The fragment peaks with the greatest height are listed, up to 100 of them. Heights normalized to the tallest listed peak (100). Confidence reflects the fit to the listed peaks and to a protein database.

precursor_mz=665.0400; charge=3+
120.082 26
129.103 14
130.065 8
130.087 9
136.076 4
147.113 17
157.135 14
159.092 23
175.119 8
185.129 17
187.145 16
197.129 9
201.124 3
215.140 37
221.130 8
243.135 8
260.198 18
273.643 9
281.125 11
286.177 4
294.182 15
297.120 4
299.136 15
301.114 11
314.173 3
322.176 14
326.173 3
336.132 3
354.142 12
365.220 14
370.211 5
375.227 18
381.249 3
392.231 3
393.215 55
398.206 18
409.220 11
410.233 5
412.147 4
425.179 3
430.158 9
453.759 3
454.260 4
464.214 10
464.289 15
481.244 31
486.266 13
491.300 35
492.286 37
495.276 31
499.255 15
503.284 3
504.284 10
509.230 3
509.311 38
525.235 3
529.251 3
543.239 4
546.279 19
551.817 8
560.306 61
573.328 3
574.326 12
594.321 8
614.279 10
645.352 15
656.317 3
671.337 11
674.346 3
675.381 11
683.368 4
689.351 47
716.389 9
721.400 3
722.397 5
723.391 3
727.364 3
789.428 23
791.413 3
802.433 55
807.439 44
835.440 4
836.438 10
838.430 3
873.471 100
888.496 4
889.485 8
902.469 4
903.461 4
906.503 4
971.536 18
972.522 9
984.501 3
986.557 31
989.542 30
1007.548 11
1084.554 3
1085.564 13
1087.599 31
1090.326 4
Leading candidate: QPIAVPSNVTIALEGQDLK, probability 99%
Modified residues: none
Molecular formula: C88H149N23O29
Monoisotopic mass: 1992.0892 Da
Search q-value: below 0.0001
Matched peaks: y1-H2O (129.103), y1-NH3 (130.087), y1 (147.113), internal IA-CO (157.135), internal IA (185.129), internal TI-CO (187.145), internal VP (197.129), internal VT (201.124), internal TI (215.140), internal LE (243.135), y2 (260.198), internal PSN-H2O (281.125), internal TIA (286.177), internal PSN (299.136), internal GQD (301.114), internal ALE (314.173), b3-NH3 (322.176), y3 (375.227), internal PIAV (381.249), b4-H2O (392.231), b4-NH3 (393.215), internal VPSN (398.206), internal EGQD (430.158), b5-H2O (491.300), b5-NH3 (492.286), internal PSNVT (499.255), y4 (503.284), b5 (509.311), y5 (560.306), y6-H2O (671.337), b7-H2O (675.381), y6 (689.351), b8-H2O (789.428), y7 (802.433), b8 (807.439), y8 (873.471), b9-H2O (888.496), b9-NH3 (889.485), b9 (906.503), y9 (986.557), b10-H2O (989.542), b10 (1007.548), y10 (1087.599)

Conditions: Sample source (organism): Arabidopsis thaliana. Digestion was done with trypsin. Acquisition instrument: Q Exactive.